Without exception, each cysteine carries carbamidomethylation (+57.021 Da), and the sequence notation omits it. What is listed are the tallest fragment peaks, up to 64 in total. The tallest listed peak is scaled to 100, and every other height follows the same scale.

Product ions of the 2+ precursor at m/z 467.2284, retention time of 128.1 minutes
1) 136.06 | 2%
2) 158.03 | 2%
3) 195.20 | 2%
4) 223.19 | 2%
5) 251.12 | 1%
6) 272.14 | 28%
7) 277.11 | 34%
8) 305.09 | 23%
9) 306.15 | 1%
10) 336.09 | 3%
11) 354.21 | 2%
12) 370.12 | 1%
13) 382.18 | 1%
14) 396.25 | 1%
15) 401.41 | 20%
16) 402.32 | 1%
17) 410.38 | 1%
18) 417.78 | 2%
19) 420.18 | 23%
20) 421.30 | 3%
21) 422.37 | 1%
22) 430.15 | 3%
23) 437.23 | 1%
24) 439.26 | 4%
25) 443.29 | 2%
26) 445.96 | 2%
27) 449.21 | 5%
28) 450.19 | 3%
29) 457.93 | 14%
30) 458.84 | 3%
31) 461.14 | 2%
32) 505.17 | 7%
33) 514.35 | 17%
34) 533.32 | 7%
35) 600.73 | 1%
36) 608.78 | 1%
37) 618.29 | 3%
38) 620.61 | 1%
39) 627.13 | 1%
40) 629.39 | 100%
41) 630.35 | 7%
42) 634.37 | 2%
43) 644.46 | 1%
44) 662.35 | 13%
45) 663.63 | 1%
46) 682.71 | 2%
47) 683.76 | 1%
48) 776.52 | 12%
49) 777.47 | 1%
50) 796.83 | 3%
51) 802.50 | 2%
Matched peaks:
272.14: y2 +PR
401.41: y3 +E
514.35: y4 +I
629.39: y5 +D
776.52: y6 +F
305.09: b2 +(+26)-MF
420.18: b3 +D
533.32: b4 +I
662.35: b5 +E
277.11: a2
457.93: parent-H2O++
402.32: y3 M+1
421.30: b3 M+1
630.35: y5 M+1
777.47: y6 M+1
Shortlist: {"(+26)-MFDIEPR": "probable"}
Monoisotopic mass: 932.4426 Da | Matched intensity: 81% | Cleavages seen: 5 of 6 | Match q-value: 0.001 | From protein: Phosphate acetyltransferase (pta, P39646) | Order not fixed by the main ion series: P6-R7

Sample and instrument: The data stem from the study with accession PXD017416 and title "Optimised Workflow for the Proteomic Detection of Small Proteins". Sample from Bacillus subtilis subsp. subtilis str. 168. Cleavage enzyme: trypsin. Fragmentation: CID. Low-resolution MS/MS; allow 0.5 m/z on fragment masses.